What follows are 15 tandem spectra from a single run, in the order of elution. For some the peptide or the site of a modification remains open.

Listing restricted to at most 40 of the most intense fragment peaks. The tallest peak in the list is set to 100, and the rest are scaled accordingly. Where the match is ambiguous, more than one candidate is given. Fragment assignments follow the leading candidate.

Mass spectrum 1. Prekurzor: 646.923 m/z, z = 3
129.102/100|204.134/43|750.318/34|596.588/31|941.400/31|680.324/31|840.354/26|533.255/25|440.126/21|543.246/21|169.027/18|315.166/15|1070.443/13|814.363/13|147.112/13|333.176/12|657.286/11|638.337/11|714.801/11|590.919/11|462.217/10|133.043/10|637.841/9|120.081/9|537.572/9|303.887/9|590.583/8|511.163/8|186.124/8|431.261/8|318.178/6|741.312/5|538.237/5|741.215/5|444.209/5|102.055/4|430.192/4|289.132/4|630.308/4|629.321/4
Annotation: 147.112 (y1 +K), 204.134 (y2 +G), 333.176 (y3 +E), 462.217 (y4 +E), 533.255 (y5 +A), 680.324 (y6 +F), 840.354 (y7 +C(cam)), 941.400 (y8 +T), 1070.443 (y9 +E), 657.286 (y11²⁺ +DK), 714.801 (y12²⁺ +D), 750.318 (y13²⁺ +A), 814.363 (y14²⁺ +K), 543.246 (y14³⁺), 596.588 (y15³⁺ +C(cam)), 440.126 (b3 +C(triox)C(cam)K), 511.163 (b4 +A), 741.215 (b6 +DD), 129.102 (y1-H2O), 186.124 (y2-H2O), 315.166 (y3-H2O), 444.209 (y4-H2O), 741.312 (y13-H2O²⁺), 289.132 (internal-C(cam)K), 430.192 (internal-KADD), 102.055 (imm. E), 120.081 (imm. F), 133.043 (imm. C(cam))
Possible sequences:
1. C(triox)C(cam)KADDKETC(cam)FAEEGK - fairly high
Explained intensity: 84% | Bond coverage: 15 of 15 | From protein: Albumin (ALB, P02768) | Location: 582-597

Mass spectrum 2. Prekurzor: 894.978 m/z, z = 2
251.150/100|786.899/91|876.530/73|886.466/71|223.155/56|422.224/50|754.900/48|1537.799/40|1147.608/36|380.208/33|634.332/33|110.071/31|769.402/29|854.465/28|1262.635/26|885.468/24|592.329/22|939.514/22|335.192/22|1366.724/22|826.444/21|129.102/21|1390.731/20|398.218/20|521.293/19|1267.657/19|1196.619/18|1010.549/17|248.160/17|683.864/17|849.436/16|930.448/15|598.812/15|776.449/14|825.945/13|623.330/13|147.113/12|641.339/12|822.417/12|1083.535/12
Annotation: 147.113 (y1 +K), 248.160 (y2 +T), 335.192 (y3 +S), 422.224 (y4 +S), 521.293 (y5 +V), 592.329 (y6 +A), 776.449 (y8 +AL), 939.514 (y9 +Y), 1010.549 (y10 +A), 1147.608 (y11 +H), 1262.635 (y12 +D), 1390.731 (y13 +K), 1537.799 (y14 +F), 769.402 (y14²⁺), 825.945 (y15²⁺ +L), 251.150 (b2 +HL), 398.218 (b3 +F), 641.339 (b5 +KD), 849.436 (b7 +HA), 1083.535 (b9 +YA), 1196.619 (b10 +L), 598.812 (b10²⁺), 1267.657 (b11 +A), 634.332 (b11²⁺), 1366.724 (b12 +V), 683.864 (b12²⁺), 129.102 (y1-H2O), 380.208 (b3-H2O), 623.330 (b5-H2O), 223.155 (a2), 885.468 (p-H2O²⁺), 110.071 (imm. H), 826.444 (y15²⁺ isotope)
Possible sequences:
1. HLFKDHAYALAVSSTK as its M+1 isotope - high
Explained intensity: 71% | Bond coverage: 15 of 15 | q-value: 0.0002 | From protein: 3-oxoacyl-[acyl-carrier-protein] synthase, mitochondrial (OXSM, Q9NWU1) | Location: 365-380

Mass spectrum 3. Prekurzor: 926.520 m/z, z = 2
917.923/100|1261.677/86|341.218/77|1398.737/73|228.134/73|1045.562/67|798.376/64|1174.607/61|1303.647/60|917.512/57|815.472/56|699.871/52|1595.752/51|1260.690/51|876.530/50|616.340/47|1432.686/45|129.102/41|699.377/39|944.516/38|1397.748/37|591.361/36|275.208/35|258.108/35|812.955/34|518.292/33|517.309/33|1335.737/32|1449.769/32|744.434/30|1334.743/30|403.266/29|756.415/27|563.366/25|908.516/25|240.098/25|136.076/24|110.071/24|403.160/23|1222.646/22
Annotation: 275.208 (y2 +KK), 403.266 (y3 +Q), 518.292 (y4 +N(deam)), 1261.677 (y11), 1398.737 (y12 +H), 699.871 (y12²⁺), 756.415 (y13²⁺ +L), 812.955 (y14²⁺ +L), 228.134 (b2 +VQ), 341.218 (b3 +L), 591.361 (b5 +LH), 1334.743 (b12), 1449.769 (b13 +N(deam)), 129.102 (y1-H2O), 563.366 (a5), 917.512 (p-H2O²⁺), 110.071 (imm. H), 1335.737 (b12 isotope)
Possible sequences:
1. VQLLHSQNTSLIN(deam)QKK - very low
2. VQLLHSQ(deam)NTSLINQKK - very low
3. VQLLHSQN(deam)TSLINQKK - very low
Too few site-determining ions to place the modification firmly.

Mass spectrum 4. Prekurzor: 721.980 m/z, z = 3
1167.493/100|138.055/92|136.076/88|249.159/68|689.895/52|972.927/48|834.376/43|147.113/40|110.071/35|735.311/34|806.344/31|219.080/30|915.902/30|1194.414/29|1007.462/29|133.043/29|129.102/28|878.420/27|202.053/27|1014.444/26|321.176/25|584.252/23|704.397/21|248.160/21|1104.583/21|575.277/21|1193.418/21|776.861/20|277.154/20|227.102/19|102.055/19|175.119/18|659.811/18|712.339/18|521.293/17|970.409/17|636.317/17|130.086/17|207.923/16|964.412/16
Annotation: 147.113 (y1 +K), 248.160 (y2 +T), 712.339 (y12²⁺), 776.861 (y13²⁺ +E), 834.376 (y14²⁺ +D), 915.902 (y15²⁺ +Y), 972.927 (y16²⁺ +N), 219.080 (b2 +AM(ox)), 129.102 (y1-H2O), 130.086 (y1-NH3), 964.412 (y16-NH3²⁺), 102.055 (imm. E), 136.076 (imm. Y)
Possible sequences:
1. AM(ox)NYDEEVDETREVSMTK as its M+1 isotope - fairly high
Explained intensity: 33% | Bond coverage: 7 of 17 | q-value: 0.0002 | From protein: Titin (TTN, Q8WZ42) | Location: 32148-32165

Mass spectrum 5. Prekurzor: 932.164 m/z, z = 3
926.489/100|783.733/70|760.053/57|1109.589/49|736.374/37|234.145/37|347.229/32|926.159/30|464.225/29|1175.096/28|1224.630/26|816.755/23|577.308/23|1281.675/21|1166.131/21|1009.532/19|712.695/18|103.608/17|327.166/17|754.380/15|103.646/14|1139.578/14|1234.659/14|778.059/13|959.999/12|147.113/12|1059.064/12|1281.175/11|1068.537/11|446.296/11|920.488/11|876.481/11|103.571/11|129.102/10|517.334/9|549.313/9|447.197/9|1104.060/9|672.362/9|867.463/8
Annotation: 147.113 (y1 +K), 234.145 (y2 +S), 347.229 (y3 +I), 1068.537 (b18²⁺), 1104.060 (b19²⁺ +A), 1224.630 (b21²⁺ +QL), 1281.175 (b22²⁺ +I), 129.102 (y1-H2O), 926.159 (p-H2O³⁺), 926.489 (p-NH3³⁺), 1281.675 (b22²⁺ isotope)
Possible sequences:
1. KAQRYLLHGLEC(cam)VVAMHQ(deam)AQLISK - very low
2. KAQ(deam)RYLLHGLEC(cam)VVAMHQAQLISK - very low
Too few site-determining ions to place the modification firmly.

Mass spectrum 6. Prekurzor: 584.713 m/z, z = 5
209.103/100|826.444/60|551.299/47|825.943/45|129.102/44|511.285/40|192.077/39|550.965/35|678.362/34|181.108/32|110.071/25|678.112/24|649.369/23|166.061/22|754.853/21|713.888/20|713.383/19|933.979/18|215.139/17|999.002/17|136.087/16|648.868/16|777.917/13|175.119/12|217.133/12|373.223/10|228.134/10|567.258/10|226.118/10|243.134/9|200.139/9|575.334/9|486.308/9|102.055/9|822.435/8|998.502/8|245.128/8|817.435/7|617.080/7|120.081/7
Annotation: 175.119 (y1 +R), 511.285 (y9²⁺), 575.334 (y10²⁺ +K), 648.868 (y11²⁺ +F), 713.383 (y12²⁺ +E), 825.943 (y14²⁺ +PQ), 550.965 (y14³⁺), 933.979 (y16²⁺ +SE), 998.502 (y17²⁺ +E), 209.103 (b2 +AH), 817.435 (y14-NH3²⁺), 181.108 (a2), 200.139 (internal-IN-CO), 215.139 (internal-LE-CO), 217.133 (internal-PF-CO), 226.118 (internal-PQ), 228.134 (internal-IN), 243.134 (internal-LE), 245.128 (internal-PF), 373.223 (internal-PFK), 486.308 (internal-PFKI), 102.055 (imm. E), 110.071 (imm. H), 120.081 (imm. F), 551.299 (y14³⁺ isotope), 649.369 (y11²⁺ isotope), 713.888 (y12²⁺ isotope), 826.444 (y14²⁺ isotope), 999.002 (y17²⁺ isotope)
Possible sequences:
1. AHPFKINLESEPQEFKPIGTAHNRR as its M+3 isotope - fairly high
Explained intensity: 73% | Bond coverage: 9 of 24 | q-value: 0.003

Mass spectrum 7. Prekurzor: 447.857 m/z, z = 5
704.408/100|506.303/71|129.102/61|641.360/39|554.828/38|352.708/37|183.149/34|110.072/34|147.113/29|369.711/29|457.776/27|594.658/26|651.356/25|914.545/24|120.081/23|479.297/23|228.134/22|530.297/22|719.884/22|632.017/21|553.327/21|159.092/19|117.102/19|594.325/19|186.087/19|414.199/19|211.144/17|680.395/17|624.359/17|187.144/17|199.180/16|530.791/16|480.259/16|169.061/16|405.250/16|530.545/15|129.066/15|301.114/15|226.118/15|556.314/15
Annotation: 553.327 (y4), 624.359 (y5 +A), 530.791 (y9²⁺), 651.356 (y12²⁺ +GLA), 719.884 (y13²⁺ +H), 480.259 (y13³⁺), 594.325 (y16³⁺ +DKV), 632.017 (y17³⁺ +L), 228.134 (b2 +VQ), 680.395 (b6-NH3), 110.072 (imm. H), 594.658 (y16³⁺ isotope)
Possible sequences:
1. VQLLDKVHGLALGHEAHLQR as its M+1 isotope - fairly high
Explained intensity: 24% | Bond coverage: 8 of 19 | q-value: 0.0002 | From protein: EMILIN-3 (EMILIN3, Q9NT22) | Location: 266-285

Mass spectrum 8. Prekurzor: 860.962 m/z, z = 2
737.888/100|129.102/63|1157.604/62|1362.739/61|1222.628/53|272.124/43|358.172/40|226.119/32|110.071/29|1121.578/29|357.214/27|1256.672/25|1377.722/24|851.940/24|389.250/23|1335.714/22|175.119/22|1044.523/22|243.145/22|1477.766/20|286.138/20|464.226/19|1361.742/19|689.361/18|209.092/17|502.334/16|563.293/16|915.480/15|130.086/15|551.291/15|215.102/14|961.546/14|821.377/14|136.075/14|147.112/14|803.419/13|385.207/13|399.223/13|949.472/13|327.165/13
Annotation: 147.112 (y1 +K), 389.250 (y3 +NK), 502.334 (y4 +I), 961.546 (y8), 1121.578 (y9 +C(cam)), 1222.628 (y10 +T), 1335.714 (y11 +L), 215.102 (b2 +VD), 272.124 (b3 +G), 385.207 (b4 +L), 129.102 (y1-H2O), 130.086 (y1-NH3), 357.214 (a4), 851.940 (p-NH3²⁺), 286.138 (internal-DGL), 399.223 (internal-DGLL)
Possible sequences:
1. VDGLLTC(cam)C(cam)SVLINKK as its M+1 isotope - high
Explained intensity: 38% | Bond coverage: 9 of 14 | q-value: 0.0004 | From protein: N(G),N(G)-dimethylarginine dimethylaminohydrolase 1 (DDAH1, O94760) | Location: 268-282

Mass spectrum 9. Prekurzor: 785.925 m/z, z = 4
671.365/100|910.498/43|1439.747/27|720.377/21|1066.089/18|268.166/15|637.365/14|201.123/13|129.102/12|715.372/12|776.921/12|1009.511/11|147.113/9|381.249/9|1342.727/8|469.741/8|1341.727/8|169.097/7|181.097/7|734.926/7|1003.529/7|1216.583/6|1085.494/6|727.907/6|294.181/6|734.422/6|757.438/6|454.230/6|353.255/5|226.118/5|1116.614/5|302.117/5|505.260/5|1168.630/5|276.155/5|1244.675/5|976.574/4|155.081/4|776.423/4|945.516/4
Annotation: 715.372 (y7), 1168.630 (y11), 1439.747 (y14 +PSS), 720.377 (y14²⁺), 776.921 (y15²⁺ +I), 910.498 (y18²⁺ +PAV), 1066.089 (y21²⁺ +PTL), 637.365 (b7), 734.422 (b8 +P), 469.741 (b10²⁺ +M(ox)G), 1009.511 (b11 +A), 505.260 (b11²⁺), 945.516 (b11-CH4SO), 226.118 (internal-GAP), 268.166 (internal-PAV), 302.117 (internal-PM(ox)G), 381.249 (internal-LPAV), 454.230 (internal-PATPS)
Possible sequences:
1. KAPATPAPM(ox)GAPTLPAVIPSSPKEVPATPSSR as its M+1 isotope - fairly high
Explained intensity: 48% | Bond coverage: 9 of 31 | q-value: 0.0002 | From protein: Nascent polypeptide-associated complex subunit alpha, muscle-specific form (NACA, E9PAV3) | Location: 1492-1523

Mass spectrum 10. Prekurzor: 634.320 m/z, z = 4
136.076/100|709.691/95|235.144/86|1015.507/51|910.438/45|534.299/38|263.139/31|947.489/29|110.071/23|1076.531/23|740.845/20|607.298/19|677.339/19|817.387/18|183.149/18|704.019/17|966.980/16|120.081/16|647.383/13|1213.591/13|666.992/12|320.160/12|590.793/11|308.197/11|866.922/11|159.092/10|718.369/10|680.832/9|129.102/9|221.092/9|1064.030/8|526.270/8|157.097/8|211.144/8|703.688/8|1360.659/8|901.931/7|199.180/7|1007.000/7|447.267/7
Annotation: 447.267 (y4), 534.299 (y5 +S), 647.383 (y6 +I), 947.489 (y9 +GNE), 1076.531 (y10 +E), 1213.591 (y11 +H), 607.298 (y11²⁺), 1360.659 (y12 +F), 680.832 (y12²⁺), 817.387 (y14²⁺ +SW), 866.922 (y15²⁺ +V), 910.438 (y16²⁺ +S), 966.980 (y17²⁺ +I), 1015.507 (y18²⁺ +P), 677.339 (y18³⁺), 1064.030 (y19²⁺ +P), 709.691 (y19³⁺), 263.139 (b2 +VY), 320.160 (b3 +G), 129.102 (y1-H2O), 901.931 (y16-NH3²⁺), 1007.000 (y18-NH3²⁺), 235.144 (a2), 183.149 (internal-PI-CO), 211.144 (internal-PI), 221.092 (internal-YG), 308.197 (internal-PPI), 110.071 (imm. H), 120.081 (imm. F), 136.076 (imm. Y), 159.092 (imm. W)
Possible sequences:
1. VYGSPPISVSWFHEGNEISSGRK as its M+1 isotope - high
Explained intensity: 88% | Bond coverage: 15 of 22 | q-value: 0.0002 | From protein: Titin (TTN, Q8WZ42) | Location: 8632-8654

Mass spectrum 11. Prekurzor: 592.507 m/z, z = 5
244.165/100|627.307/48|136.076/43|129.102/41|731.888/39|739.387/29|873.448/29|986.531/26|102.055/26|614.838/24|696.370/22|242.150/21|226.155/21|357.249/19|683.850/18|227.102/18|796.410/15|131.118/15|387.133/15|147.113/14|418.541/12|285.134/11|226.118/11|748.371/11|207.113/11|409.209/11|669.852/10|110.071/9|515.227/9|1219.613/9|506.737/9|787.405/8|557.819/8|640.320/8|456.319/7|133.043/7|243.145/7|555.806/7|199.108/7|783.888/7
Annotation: 147.113 (y1 +K), 244.165 (y2 +P), 357.249 (y3 +L), 456.319 (y4 +V), 873.448 (y7 +C(cam)QE), 986.531 (y8 +I), 557.819 (y9²⁺ +K), 614.838 (y10²⁺ +N), 696.370 (y11²⁺ +Y), 731.888 (y12²⁺ +A), 796.410 (y13²⁺ +E), 242.150 (b2 +LQ), 640.320 (b5 +FHN), 739.387 (b6 +V), 627.307 (b10²⁺), 418.541 (b10³⁺), 683.850 (b11²⁺ +L), 748.371 (b12²⁺ +E), 783.888 (b13²⁺ +A), 129.102 (y1-H2O), 226.155 (y2-H2O), 787.405 (y13-H2O²⁺), 199.108 (internal-PE-CO), 227.102 (internal-PE), 243.145 (internal-NK), 285.134 (internal-FH), 387.133 (internal-PEC(cam)), 515.227 (internal-KPEC(cam)), 102.055 (imm. E), 110.071 (imm. H), 133.043 (imm. C(cam)), 136.076 (imm. Y)
Possible sequences:
1. LQFHNVKPEC(cam)LEAYNKIC(cam)QEVLPK as its M+1 isotope - high
Explained intensity: 89% | Bond coverage: 15 of 23 | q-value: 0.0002 | From protein: Protein NipSnap homolog 2 (NIPSNAP2, O75323) | Location: 76-99

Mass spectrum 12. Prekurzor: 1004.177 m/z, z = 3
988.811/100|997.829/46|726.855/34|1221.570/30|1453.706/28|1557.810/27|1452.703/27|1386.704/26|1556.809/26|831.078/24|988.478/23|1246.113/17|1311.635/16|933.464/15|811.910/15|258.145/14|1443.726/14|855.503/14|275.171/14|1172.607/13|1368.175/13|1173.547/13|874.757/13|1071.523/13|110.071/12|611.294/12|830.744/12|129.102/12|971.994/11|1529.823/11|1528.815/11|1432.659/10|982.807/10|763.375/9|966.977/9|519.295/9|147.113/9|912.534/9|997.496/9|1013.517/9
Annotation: 147.113 (y1 +K), 275.171 (y2 +Q), 519.295 (y4 +MI), 1071.523 (y9), 1452.703 (y12 +PFH), 726.855 (y12²⁺), 811.910 (y14²⁺ +GL), 855.503 (b9), 912.534 (b10 +G), 1172.607 (b12 +ME), 1386.704 (b14 +VD), 1443.726 (b15 +G), 1556.809 (b16 +L), 129.102 (y1-H2O), 258.145 (y2-NH3), 1368.175 (y26-H2O²⁺), 1528.815 (a16), 997.496 (p-H2O³⁺), 997.829 (p-NH3³⁺), 110.071 (imm. H), 1453.706 (y12 isotope), 1529.823 (a16 isotope), 1557.810 (b16 isotope)
Possible sequences:
1. VRSGVSGIVGMEVDGLPFHNTHAEMIQK as its M+2 isotope - fairly high
Explained intensity: 55% | Bond coverage: 10 of 27 | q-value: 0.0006 | From protein: D-glutamate cyclase, mitochondrial (DGLUCY, Q7Z3D6) | Location: 580-607

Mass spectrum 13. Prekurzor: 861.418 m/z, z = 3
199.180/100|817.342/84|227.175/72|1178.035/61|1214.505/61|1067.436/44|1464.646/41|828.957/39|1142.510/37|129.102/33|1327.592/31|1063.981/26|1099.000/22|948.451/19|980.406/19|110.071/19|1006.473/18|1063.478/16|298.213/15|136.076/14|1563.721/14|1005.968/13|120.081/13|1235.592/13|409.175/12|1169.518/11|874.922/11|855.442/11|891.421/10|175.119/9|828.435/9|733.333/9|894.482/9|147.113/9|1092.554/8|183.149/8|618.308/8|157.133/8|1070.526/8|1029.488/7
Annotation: 175.119 (y1 +R), 817.342 (y6), 409.175 (y6²⁺), 980.406 (y7 +Y), 1067.436 (y8 +S), 1214.505 (y9 +F), 1327.592 (y10 +L), 1464.646 (y11 +H), 1563.721 (y12 +V), 874.922 (y14²⁺ +GK), 948.451 (y15²⁺ +F), 1005.968 (y16²⁺ +D), 1063.478 (y17²⁺ +D), 1099.000 (y18²⁺ +A), 1142.510 (y19²⁺ +S), 1178.035 (y20²⁺ +A), 227.175 (b2 +LL), 298.213 (b3 +A), 1169.518 (y20-NH3²⁺), 199.180 (a2), 110.071 (imm. H), 120.081 (imm. F), 136.076 (imm. Y), 1006.473 (y16²⁺ isotope), 1063.981 (y17²⁺ isotope)
Possible sequences:
1. LLASADDFGKVHLFSYPC(cam)C(cam)QPR as its M+1 isotope - high
Explained intensity: 81% | Bond coverage: 15 of 21 | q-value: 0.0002 | From protein: Echinoderm microtubule-associated protein-like 2 (EML2, O95834) | Location: 587-608

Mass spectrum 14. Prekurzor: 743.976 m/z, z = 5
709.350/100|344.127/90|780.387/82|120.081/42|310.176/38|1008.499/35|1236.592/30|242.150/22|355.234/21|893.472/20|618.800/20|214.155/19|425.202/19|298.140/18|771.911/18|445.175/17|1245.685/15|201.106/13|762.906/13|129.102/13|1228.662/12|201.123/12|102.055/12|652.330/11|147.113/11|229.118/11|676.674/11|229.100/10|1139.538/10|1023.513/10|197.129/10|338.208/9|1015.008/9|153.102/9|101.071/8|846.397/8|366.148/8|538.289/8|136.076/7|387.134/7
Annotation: 147.113 (y1 +K), 310.176 (y2 +Y), 425.202 (y3 +D), 538.289 (y4 +I), 652.330 (y5 +N), 709.350 (y6 +G), 780.387 (y7 +A), 893.472 (y8 +L), 1008.499 (y9 +D), 1139.538 (y10 +M), 1236.592 (y11 +P), 618.800 (y11²⁺), 242.150 (b2 +QL), 355.234 (b3 +L), 1245.685 (b11), 771.911 (b14²⁺ +PAE), 1023.513 (b18²⁺), 129.102 (y1-H2O), 338.208 (b3-NH3), 1228.662 (b11-NH3), 762.906 (b14-H2O²⁺), 1015.008 (b18-NH3²⁺), 101.071 (a1), 214.155 (a2), 201.106 (internal-PM-CO), 201.123 (internal-EV-CO), 229.100 (internal-PM), 229.118 (internal-EV), 298.140 (internal-PAE), 344.127 (internal-PMD), 366.148 (internal-M(ox)FA), 445.175 (internal-TPMD), 102.055 (imm. E), 120.081 (imm. F), 136.076 (imm. Y)
Possible sequences:
1. QLLLTQADKFSPAEVEQM(ox)FALTPMDLAGNIDYK as its M+2 isotope - high
Explained intensity: 95% | Bond coverage: 16 of 32 | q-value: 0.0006 | From protein: Myosin regulatory light chain 2, atrial isoform (MYL7, Q01449) | Location: 129-161

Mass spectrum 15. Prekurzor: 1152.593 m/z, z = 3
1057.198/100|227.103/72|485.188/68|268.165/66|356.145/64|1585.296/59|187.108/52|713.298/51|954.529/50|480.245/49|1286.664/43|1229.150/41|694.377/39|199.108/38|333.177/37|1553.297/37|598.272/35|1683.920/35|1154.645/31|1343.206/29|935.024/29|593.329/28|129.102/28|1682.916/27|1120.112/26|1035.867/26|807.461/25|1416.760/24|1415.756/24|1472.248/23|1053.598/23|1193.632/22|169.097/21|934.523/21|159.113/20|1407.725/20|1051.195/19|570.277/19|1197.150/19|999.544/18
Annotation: 333.177 (y3 +GEK), 480.245 (y4 +F), 593.329 (y5 +L), 694.377 (y6 +T), 807.461 (y7 +L), 954.529 (y8 +F), 1053.598 (y9 +V), 1154.645 (y10 +T), 1415.756 (y12 +NF), 1682.916 (y15 +GPI), 934.523 (y17²⁺ +GK), 1120.112 (y20²⁺ +LQ(deam)E), 1193.632 (y21²⁺ +M(ox)), 1229.150 (y22²⁺ +A), 1286.664 (y23²⁺ +D), 1343.206 (y24²⁺ +L), 1407.725 (y25²⁺ +E), 1472.248 (y26²⁺ +E), 1585.296 (y28²⁺ +PE), 1057.198 (y28³⁺), 187.108 (b2 +VS), 129.102 (y1-H2O), 1197.150 (y22-CH4SO²⁺), 1553.297 (y28-CH4SO²⁺), 169.097 (b2-H2O), 268.165 (b3-H2O), 159.113 (a2), 199.108 (internal-PE-CO), 227.103 (internal-PE), 356.145 (internal-PEE), 485.188 (internal-PEEE), 598.272 (internal-PEEEL), 713.298 (internal-PEEELD), 935.024 (y17²⁺ isotope), 1416.760 (y12 isotope), 1683.920 (y15 isotope)
Possible sequences:
1. VSVPEEELDAM(ox)LQ(deam)EGKGPINFTVFLTLFGEK as its M+1 isotope - medium
2. VSVPEEELDAM(ox)LQEGKGPIN(deam)FTVFLTLFGEK as its M+1 isotope - very low
From protein: Myosin regulatory light chain 2, atrial isoform (MYL7, Q01449) | Location: 67-97

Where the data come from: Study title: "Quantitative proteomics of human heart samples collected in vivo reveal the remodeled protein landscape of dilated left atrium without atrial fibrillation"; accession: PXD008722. Source species: Homo sapiens. Conditions of this sample: material: right atrium biopsy; clinical group: mitral valve regurgitation; fraction: 5. Proteolysis: trypsin. Run on Q Exactive, fragmented with HCD.